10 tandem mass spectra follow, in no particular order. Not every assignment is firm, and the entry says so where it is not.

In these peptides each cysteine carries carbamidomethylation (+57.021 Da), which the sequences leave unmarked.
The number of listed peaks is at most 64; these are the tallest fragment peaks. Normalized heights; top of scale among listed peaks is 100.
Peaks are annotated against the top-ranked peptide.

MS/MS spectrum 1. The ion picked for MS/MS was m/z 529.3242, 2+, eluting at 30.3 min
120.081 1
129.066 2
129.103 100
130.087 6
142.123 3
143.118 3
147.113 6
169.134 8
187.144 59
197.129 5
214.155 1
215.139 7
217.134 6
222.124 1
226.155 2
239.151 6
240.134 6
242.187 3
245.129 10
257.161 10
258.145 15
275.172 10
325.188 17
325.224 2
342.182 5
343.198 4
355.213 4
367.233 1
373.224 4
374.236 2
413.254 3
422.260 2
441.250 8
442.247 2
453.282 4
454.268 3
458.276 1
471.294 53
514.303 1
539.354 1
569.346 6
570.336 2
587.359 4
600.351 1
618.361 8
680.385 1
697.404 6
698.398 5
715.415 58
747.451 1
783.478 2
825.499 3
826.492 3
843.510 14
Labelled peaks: 120.08 = imm. F, 129.10 = y1-H2O, 130.09 = y1-NH3, 147.11 = y1, 187.14 = a2, 197.13 = b2-H2O, 215.14 = b2, 217.13 = int PF-CO, 226.16 = int KP, 242.19 = int IK, 245.13 = int PF, 257.16 = y2-H2O, 258.15 = y2-NH3, 275.17 = y2, 325.19 = int PVQ, 325.22 = b3-H2O, 342.18 = int PFP, 373.22 = int KPF, 422.26 = y7^2, 441.25 = int PFPV, 453.28 = y4-H2O, 454.27 = y4-NH3, 471.29 = y4, 569.35 = b5-H2O, 587.36 = b5, 618.36 = y5, 715.42 = y6, 783.48 = b7, 843.51 = y7
Suggested sequence: TIKPFPVQK
Conf.: very high
Close rivals: none
Precursor mass error: +0.6 ppm

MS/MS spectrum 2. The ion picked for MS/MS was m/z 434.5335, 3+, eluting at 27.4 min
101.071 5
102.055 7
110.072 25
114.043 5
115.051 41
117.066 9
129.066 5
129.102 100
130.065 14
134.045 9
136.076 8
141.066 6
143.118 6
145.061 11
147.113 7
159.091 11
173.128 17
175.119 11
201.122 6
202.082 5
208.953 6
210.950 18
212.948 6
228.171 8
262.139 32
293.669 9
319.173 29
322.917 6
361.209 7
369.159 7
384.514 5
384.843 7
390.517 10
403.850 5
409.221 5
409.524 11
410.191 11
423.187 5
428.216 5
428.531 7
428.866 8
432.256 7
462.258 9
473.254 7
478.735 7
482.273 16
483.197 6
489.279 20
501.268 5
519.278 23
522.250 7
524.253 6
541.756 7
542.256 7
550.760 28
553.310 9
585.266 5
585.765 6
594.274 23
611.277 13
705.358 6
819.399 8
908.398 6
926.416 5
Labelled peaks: 110.07 = imm. H, 115.05 = b2, 134.05 = y1, 159.09 = imm. W, 202.08 = b3, 262.14 = y2, 361.21 = y3, 428.53 = precursor-H2O^3, 428.87 = precursor-H2O^3 iso1, 462.26 = y4, 478.74 = y8^2, 483.20 = b6, 501.27 = y5-H2O, 519.28 = y5, 522.25 = y9^2, 541.76 = y10-H2O^2, 542.26 = y10-H2O^2 iso1, 550.76 = y10^2, 585.27 = y11-H2O^2, 585.77 = y11-NH3^2, 594.27 = y11^2, 705.36 = y6, 819.40 = y7
Suggested sequence: GGSGSHNWGTVKD
Conf.: very high
Close rivals: none
Precursor mass error: -0.7 ppm

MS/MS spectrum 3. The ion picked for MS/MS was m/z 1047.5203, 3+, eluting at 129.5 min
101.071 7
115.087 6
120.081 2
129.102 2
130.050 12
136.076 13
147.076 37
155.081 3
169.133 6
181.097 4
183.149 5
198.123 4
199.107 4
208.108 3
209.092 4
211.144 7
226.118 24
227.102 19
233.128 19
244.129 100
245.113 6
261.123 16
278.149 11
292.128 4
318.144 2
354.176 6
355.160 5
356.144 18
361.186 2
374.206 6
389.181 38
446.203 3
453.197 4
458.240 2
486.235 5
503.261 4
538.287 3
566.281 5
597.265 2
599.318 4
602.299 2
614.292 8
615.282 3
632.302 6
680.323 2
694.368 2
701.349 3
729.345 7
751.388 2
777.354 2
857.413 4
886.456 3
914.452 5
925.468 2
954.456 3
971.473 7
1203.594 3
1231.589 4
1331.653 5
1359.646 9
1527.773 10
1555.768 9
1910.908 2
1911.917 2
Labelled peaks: 101.07 = imm. Q, 120.08 = imm. F, 130.05 = y1-NH3, 136.08 = imm. Y, 147.08 = y1, 155.08 = int GP, 183.15 = int PL-CO, 211.14 = int PL, 226.12 = y2-H2O, 227.10 = y2-NH3, 233.13 = int PY-CO, 244.13 = y2, 261.12 = int PY, 292.13 = int YQ, 318.14 = int YGP, 354.18 = y3-H2O, 355.16 = y3-NH3, 374.21 = int PLY, 389.18 = int PYQ, 446.20 = int GPYQ, 486.24 = b9^2, 599.32 = int PLYPQ, 614.29 = int PQPYQ, 615.28 = y5-NH3, 632.30 = y5, 680.32 = b12^2, 694.37 = b6, 751.39 = b7, 857.41 = y7, 886.46 = a8, 914.45 = b8, 971.47 = b9, 1203.59 = a11, 1231.59 = b11, 1331.65 = a12, 1359.65 = b12, 1527.77 = a14, 1555.77 = b14
Suggested sequence: IGRFGYGYGPYQPVPEQPLYPQPYQPQ picked at isotope +1
Conf.: moderate
Close rivals: IGRFGYGYGPYQPVPEQ[Deamidated]PLYPQPYQPQ - very low

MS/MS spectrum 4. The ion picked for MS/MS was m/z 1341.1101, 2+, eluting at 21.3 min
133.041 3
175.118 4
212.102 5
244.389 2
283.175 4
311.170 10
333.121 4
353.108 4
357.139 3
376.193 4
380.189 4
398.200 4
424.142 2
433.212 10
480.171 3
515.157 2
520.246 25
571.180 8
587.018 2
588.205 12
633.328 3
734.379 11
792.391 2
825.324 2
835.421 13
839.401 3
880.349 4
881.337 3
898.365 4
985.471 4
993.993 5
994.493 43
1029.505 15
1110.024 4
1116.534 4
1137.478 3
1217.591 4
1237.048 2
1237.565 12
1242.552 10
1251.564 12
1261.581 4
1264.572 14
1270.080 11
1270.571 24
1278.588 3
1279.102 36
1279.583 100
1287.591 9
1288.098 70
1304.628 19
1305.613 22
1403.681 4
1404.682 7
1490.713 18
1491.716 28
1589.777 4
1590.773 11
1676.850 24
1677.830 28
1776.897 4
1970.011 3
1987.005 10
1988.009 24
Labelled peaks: 133.04 = imm. C(cam), 376.19 = y4, 433.21 = y5, 985.47 = y21-NH3^2, 993.99 = y21^2, 1029.51 = y11, 1116.53 = y12, 1217.59 = y13, 1237.05 = y26-H2O^2, 1237.57 = y26-NH3^2, 1287.59 = y14-NH3, 1304.63 = y14, 1403.68 = y15, 1404.68 = y15 iso1, 1490.71 = y16, 1491.72 = y16 iso1, 1589.78 = y17, 1987.01 = y21
Suggested sequence: [Carbamyl]-M[Oxidation]SGECAPNVSVSVSTSHTTISGGGSRG
Conf.: high
Close rivals: none
Precursor mass error: +8.9 ppm

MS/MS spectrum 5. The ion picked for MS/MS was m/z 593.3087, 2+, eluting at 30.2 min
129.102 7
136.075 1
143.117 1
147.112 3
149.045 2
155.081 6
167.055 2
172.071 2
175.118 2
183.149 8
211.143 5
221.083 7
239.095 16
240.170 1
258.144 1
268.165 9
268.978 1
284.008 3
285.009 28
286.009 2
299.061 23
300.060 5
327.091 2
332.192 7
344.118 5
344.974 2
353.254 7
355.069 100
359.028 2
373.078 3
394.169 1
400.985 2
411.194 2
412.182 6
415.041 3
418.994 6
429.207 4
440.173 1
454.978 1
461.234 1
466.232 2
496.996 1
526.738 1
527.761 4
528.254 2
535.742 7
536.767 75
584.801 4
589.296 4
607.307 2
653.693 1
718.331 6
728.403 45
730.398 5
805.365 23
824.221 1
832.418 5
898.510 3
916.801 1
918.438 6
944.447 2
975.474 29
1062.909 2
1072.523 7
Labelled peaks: 129.10 = y1-H2O, 147.11 = y1, 183.15 = a2, 211.14 = b2, 240.17 = a3, 258.14 = y2-NH3, 268.17 = b3, 332.19 = y3, 461.23 = y4, 527.76 = y10-H2O^2, 528.25 = y10-NH3^2, 536.77 = y10^2, 589.30 = y5, 718.33 = y6, 805.37 = y7, 975.47 = y9, 1072.52 = y10
Suggested sequence: LPGLSEQEGQK
Conf.: very high
Close rivals: none
Precursor mass error: -0.7 ppm

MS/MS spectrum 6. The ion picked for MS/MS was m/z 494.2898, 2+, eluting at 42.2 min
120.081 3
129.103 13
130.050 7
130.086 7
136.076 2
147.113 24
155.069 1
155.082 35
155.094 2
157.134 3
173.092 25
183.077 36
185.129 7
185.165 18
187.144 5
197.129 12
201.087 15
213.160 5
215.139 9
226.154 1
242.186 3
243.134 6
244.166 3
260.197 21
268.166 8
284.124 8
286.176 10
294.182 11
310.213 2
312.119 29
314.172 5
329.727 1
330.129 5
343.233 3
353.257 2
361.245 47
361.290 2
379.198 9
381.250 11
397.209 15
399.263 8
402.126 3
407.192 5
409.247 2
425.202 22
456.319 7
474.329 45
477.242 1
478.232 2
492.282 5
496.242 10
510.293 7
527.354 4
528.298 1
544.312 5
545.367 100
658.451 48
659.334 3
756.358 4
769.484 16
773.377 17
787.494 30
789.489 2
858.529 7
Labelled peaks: 129.10 = y1-H2O, 130.09 = y1-NH3, 147.11 = y1, 157.13 = int LA-CO, 173.09 = a2, 183.08 = b2-H2O, 185.13 = int LA, 187.14 = int LT-CO, 197.13 = int LT-H2O, 201.09 = b2, 215.14 = int LT, 242.19 = y2-H2O, 243.13 = int EL, 260.20 = y2, 268.17 = int ALT-H2O, 286.18 = int ALT, 312.12 = b3-H2O, 314.17 = int AEL, 329.73 = y6^2, 330.13 = b3, 343.23 = y3-H2O, 361.25 = y3, 399.26 = int LALT, 425.20 = b4-H2O, 456.32 = y4-H2O, 474.33 = y4, 496.24 = b5-H2O, 527.35 = y5-H2O, 545.37 = y5, 658.45 = y6, 769.48 = y7-H2O, 787.49 = y7, 858.53 = y8
Suggested sequence: EAELALTLK
Conf.: very high
Close rivals: none
Precursor mass error: +0.2 ppm

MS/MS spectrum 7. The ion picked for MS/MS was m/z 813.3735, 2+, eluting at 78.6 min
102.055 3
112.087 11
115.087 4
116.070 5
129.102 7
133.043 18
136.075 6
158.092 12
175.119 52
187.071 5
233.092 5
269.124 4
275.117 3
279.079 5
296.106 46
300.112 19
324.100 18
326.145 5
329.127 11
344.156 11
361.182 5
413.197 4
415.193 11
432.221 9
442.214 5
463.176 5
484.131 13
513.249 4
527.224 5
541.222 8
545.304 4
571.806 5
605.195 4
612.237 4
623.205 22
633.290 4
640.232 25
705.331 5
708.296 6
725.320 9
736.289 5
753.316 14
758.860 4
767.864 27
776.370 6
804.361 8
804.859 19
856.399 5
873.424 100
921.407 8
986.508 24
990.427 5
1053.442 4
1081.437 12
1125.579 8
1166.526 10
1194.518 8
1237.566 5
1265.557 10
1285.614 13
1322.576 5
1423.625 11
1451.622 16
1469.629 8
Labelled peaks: 102.06 = imm. E, 112.09 = imm. R-NH3, 133.04 = a1, 136.08 = imm. Y, 158.09 = y1-NH3, 175.12 = y1, 187.07 = int GE, 296.11 = a2, 324.10 = b2, 329.13 = int PAC, 344.16 = y3-NH3, 361.18 = y3, 415.19 = y4-NH3, 432.22 = y4, 442.21 = int IPAC, 484.13 = b3, 513.25 = int PACIA, 541.22 = b8^2, 545.30 = y5, 571.81 = y10^2, 612.24 = a4, 623.21 = b4-NH3, 640.23 = b4, 705.33 = y6, 725.32 = a5, 736.29 = b5-NH3, 753.32 = b5, 776.37 = y7, 804.36 = precursor-H2O^2, 804.86 = precursor-NH3^2, 856.40 = y8-NH3, 873.42 = y8, 921.41 = b7, 986.51 = y9, 1053.44 = a8, 1081.44 = b8, 1125.58 = y10-NH3, 1166.53 = a9, 1194.52 = b9, 1237.57 = a10, 1265.56 = b10, 1285.61 = y11-NH3, 1322.58 = b11, 1423.63 = a12, 1451.62 = b12
Suggested sequence: CYCRIPACIAGER
Conf.: high
Close rivals: none
Precursor mass error: +3.2 ppm

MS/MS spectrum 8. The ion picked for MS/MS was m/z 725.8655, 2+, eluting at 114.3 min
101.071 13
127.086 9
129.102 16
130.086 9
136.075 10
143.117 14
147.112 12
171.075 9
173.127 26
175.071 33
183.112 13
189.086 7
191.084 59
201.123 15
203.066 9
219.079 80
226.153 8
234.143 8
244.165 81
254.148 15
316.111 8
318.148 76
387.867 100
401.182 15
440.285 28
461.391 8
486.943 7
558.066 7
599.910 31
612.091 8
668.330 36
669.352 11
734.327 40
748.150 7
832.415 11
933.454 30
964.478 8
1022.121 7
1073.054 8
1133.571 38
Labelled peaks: 129.10 = y1-H2O, 130.09 = y1-NH3, 136.08 = imm. Y, 147.11 = y1, 173.13 = int VT-CO, 183.11 = int VT-H2O, 191.08 = a2, 201.12 = int VT, 219.08 = b2, 226.15 = y2-H2O, 244.17 = y2, 254.15 = b3-CH4SO, 318.15 = b3, 401.18 = b4-H2O, 440.29 = y4, 669.35 = y7, 832.42 = y8, 933.45 = y9, 1133.57 = y11
Suggested sequence: M[Oxidation]AVTVTYGGDPVPK
Conf.: very high
Close rivals: none
Precursor mass error: -0.6 ppm

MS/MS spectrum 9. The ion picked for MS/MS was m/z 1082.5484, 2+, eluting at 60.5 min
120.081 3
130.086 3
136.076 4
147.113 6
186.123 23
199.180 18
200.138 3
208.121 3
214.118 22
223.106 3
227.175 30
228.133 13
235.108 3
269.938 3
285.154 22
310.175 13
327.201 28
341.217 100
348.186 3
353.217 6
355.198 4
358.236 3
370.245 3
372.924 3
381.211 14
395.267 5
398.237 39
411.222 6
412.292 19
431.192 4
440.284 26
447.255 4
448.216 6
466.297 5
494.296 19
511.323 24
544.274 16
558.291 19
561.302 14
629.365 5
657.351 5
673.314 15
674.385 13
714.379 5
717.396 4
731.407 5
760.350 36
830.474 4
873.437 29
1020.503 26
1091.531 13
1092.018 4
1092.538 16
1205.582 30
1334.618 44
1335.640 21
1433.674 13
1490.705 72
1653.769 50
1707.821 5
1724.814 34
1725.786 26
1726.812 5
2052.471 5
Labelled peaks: 120.08 = imm. F, 130.09 = y1-NH3, 136.08 = imm. Y, 147.11 = y1, 186.12 = int NV-CO, 199.18 = a2, 200.14 = int LN-CO, 214.12 = int NV, 227.18 = b2, 228.13 = int LN, 235.11 = int AY, 285.15 = int NVA, 310.18 = y2, 327.20 = int LNV, 341.22 = b3, 398.24 = int LNVA, 411.22 = y3, 412.29 = a4, 440.28 = b4, 448.22 = int NVAY, 494.30 = b5-NH3, 511.32 = b5, 558.29 = y4, 657.35 = b6-NH3, 673.31 = y5, 674.39 = b6, 714.38 = b7-NH3, 731.41 = b7, 760.35 = y6, 830.47 = b8, 873.44 = y7, 1020.50 = y8, 1091.53 = y9, 1092.54 = y9 iso1, 1205.58 = y10, 1334.62 = y11, 1433.67 = y12, 1490.71 = y13, 1653.77 = y14, 1724.81 = y15
Suggested sequence: ILNVAYGVENAFLSDFTYK
Conf.: very high
Close rivals: none
Precursor mass error: -3.0 ppm

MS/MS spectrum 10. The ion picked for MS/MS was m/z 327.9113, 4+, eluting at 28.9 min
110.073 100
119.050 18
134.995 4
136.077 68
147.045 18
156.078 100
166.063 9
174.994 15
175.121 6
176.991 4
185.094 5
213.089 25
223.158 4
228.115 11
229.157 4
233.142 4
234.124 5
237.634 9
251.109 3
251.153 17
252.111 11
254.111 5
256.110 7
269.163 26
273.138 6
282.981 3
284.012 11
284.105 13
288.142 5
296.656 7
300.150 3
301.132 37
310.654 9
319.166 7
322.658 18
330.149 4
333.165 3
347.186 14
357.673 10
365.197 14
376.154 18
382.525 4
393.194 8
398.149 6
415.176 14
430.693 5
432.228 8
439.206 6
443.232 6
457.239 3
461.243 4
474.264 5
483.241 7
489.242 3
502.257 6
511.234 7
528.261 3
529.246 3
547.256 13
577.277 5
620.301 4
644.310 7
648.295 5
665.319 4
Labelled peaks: 110.07 = imm. H, 136.08 = imm. Y, 156.08 = y1, 185.09 = int PD-CO, 213.09 = int PD, 251.15 = y2-H2O, 252.11 = int HN, 269.16 = y2, 273.14 = a2, 301.13 = b2, 322.66 = y5^2, 333.17 = b5^2, 365.20 = int HNL, 376.15 = int PDY, 382.53 = y9^3, 398.15 = b3-NH3, 415.18 = b3, 430.69 = b7-NH3^2, 432.23 = y3, 439.21 = b7^2, 489.24 = int PDYI, 502.26 = int HNLH, 511.23 = b4-NH3, 528.26 = b4, 529.25 = y4-H2O, 547.26 = y4, 577.28 = b9^2, 644.31 = y5, 648.30 = b5-NH3, 665.32 = b5
Suggested sequence: YHNLHPDYIH
Conf.: very high
Close rivals: none
Precursor mass error: +8.7 ppm

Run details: Sample origin: Homo sapiens. Fragmentation technique: HCD.